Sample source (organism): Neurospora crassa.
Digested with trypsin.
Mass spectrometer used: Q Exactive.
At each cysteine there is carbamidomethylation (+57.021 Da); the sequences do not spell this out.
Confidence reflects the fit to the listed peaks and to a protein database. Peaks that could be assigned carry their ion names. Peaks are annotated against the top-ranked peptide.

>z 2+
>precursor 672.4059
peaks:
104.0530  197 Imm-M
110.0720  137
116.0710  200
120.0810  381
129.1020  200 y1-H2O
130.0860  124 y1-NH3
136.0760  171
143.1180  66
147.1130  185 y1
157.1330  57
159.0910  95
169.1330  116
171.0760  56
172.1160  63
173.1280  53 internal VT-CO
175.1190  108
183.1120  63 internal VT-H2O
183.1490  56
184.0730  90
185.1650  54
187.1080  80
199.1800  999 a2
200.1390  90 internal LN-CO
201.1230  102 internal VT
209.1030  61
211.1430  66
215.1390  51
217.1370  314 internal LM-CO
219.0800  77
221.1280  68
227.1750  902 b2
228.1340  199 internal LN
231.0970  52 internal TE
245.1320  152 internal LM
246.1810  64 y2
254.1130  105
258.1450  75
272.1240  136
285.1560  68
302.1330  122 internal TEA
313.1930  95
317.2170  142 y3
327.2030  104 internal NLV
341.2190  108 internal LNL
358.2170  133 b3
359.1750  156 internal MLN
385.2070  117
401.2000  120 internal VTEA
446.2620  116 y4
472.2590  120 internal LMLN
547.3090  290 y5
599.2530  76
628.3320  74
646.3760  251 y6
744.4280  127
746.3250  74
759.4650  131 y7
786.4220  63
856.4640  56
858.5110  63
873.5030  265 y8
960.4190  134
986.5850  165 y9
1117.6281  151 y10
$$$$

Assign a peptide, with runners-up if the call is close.
ILMLNLVTEAVK
Est. probability: 0.99

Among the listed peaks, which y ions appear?
y1, y2, y3, y4, y5, y6, y7, y8, y9 and y10.

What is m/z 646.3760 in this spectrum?
The ion observed at m/z 646.3760 is y6. It represents the last 6 residues (VTEAVK), charge 1+.

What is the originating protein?
DNA-directed RNA polymerase subunit (NCU01638, F5HFM2), residues 1516 to 1527.